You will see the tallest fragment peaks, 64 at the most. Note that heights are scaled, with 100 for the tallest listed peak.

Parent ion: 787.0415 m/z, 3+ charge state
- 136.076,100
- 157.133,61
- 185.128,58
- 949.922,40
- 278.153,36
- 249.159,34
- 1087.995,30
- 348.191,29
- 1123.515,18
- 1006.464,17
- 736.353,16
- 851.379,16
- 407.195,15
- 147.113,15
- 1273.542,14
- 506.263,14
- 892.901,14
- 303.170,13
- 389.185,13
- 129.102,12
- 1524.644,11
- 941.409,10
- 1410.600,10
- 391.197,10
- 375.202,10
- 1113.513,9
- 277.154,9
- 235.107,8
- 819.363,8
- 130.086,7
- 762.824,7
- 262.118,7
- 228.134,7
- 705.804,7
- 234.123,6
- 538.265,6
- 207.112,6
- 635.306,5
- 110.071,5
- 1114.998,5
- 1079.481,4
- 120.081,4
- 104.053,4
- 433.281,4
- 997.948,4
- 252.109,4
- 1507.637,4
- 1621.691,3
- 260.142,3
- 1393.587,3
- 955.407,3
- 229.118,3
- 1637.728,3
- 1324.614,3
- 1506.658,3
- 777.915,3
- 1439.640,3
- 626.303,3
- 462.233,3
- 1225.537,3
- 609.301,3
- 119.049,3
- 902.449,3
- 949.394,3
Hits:
#1 IAYINFLNHC(+57.02)YVDTEVEMK - confident
PTMs: carbamidomethylation on C10
Molecular formula: C106H159N25O32S2
Precursor mass error: +0.1 ppm
Neutral mass: 2358.103 Da
Residues whose order the peaks leave open: Y11-V12
Fragment annotation:
- immonium M, 104.053
- immonium H, 110.071
- immonium F, 120.081
- y1-H2O, 129.102
- y1-NH3, 130.086
- immonium Y, 136.076
- y1, 147.113
- a2, 157.133
- b2, 185.128
- internal AY-CO, 207.112
- internal IN, 228.134
- internal EV, 229.118
- internal NF-CO, 234.123
- internal AY, 235.107
- internal YI-CO, 249.159
- internal NH, 252.109
- y2-H2O, 260.142
- internal NF, 262.118
- internal YI, 277.154
- y2, 278.153
- b3, 348.191
- internal INF, 375.202
- y3-H2O, 389.185
- internal YIN, 391.197
- y3, 407.195
- internal AYIN, 462.233
- y4, 506.263
- internal YINF, 538.265
- y5, 635.306
- y11^2, 705.804
- y6, 736.353
- y12^2, 762.824
- y13^2, 819.363
- y7, 851.379
- y14^2, 892.901
- y15-NH3^2, 941.409
- y15^2, 949.922
- y16-NH3^2, 997.948
- y16^2, 1006.464
- y17-NH3^2, 1079.481
- y17^2, 1087.995
- y9, 1113.513
- y18-NH3^2, 1114.998
- y18^2, 1123.515
- y10, 1273.542
- y11, 1410.600
- y12, 1524.644
- y13, 1637.728

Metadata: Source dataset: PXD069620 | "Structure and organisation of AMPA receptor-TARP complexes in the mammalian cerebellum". Sample from Sus scrofa domesticus. Conditions of this sample: material: cerebellar synaptosome AMPA receptor complexes; treatment: GluA4 nanobody (Nb74) pull-down. Digestion protease: trypsin. Instrument: Q Exactive Plus (fragmentation by HCD).